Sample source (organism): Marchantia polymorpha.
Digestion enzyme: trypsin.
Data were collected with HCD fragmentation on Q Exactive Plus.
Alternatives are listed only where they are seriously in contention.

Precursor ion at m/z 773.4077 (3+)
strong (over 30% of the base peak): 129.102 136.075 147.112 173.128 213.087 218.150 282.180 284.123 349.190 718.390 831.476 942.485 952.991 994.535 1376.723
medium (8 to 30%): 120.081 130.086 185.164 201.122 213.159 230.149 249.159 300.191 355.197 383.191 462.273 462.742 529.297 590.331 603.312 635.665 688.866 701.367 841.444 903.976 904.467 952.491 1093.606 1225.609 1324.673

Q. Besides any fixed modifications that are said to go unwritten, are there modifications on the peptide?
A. No, nothing to report.

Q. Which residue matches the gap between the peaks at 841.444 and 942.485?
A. The observed gap, 101.041, agrees with the residue mass of threonine (T), 101.048.

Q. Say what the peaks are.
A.
m/z 129.102: y1-H2O+
m/z 130.086: y1-NH3+
m/z 136.075: imm(Y)
m/z 147.112: y1+
m/z 201.122: y2-NH3+
m/z 213.087: internal PD
m/z 218.150: y2+
m/z 230.149: b2+
m/z 284.123: internal DAP
m/z 349.190: y3+
m/z 383.191: internal PDAV
m/z 462.273: y4+
m/z 462.742: b9-H2O++
m/z 529.297: b5+
m/z 590.331: y5+
m/z 688.866: y12++
m/z 701.367: y6-NH3+
m/z 718.390: y6+
m/z 831.476: y7+
m/z 841.444: b8+
m/z 942.485: b9+
m/z 994.535: y8+
m/z 1093.606: y9+
m/z 1225.609: b12+
m/z 1324.673: b13+
m/z 1376.723: y12+

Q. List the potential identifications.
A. TKLDAPNTTPDAVYLQQLMAK
Estimated probability: 99%

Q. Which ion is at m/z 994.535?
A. Ion: y8+. m/z: 994.535. Corresponds to the last 8 residues (YLQQLMAK), charge 1+.

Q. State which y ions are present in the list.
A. y1, y2, y3, y4, y5, y6, y7, y8, y9 and y12.

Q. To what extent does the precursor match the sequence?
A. The calculated m/z is 773.4069, so the error is +1.1 ppm.